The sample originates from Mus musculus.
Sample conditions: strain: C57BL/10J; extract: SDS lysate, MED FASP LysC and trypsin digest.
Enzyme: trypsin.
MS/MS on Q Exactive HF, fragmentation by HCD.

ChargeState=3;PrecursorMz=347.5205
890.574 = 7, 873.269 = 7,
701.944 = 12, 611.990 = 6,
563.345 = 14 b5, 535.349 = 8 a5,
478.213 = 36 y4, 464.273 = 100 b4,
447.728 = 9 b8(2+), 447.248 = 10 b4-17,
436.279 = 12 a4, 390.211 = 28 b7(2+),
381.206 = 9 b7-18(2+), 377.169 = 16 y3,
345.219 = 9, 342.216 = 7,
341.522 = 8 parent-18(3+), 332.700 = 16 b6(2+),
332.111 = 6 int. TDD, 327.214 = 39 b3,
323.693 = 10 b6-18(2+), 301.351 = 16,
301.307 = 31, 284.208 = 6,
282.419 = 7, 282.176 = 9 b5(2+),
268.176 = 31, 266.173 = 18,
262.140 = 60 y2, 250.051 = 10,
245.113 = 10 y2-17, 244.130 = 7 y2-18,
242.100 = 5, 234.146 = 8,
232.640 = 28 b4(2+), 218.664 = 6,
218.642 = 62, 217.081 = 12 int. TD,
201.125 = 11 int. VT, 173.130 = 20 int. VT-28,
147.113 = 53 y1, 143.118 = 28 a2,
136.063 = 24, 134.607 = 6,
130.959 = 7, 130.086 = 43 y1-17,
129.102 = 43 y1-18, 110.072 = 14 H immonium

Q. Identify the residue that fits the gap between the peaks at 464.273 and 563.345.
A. Gap of 99.072 observed, consistent with residue mass 99.068 for valine (V).

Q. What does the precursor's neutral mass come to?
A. It is 1039.540 Da, since (m/z − 1.00728) × 3 gives that value.

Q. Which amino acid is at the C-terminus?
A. Lysine, symbol K.

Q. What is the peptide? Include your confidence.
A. GLRHVTDDK 0.99

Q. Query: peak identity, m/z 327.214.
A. The m/z 327.214 peak is b3, meaning the first 3 residues (GLR), charge 1+.

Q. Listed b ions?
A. b3, b4, b5, b6, b7 and b8.

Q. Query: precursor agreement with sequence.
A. Using the theoretical m/z of 347.5210, one obtains an error of -1.3 ppm.

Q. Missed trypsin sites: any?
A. Missed cleavages: 1; C-terminal to R3.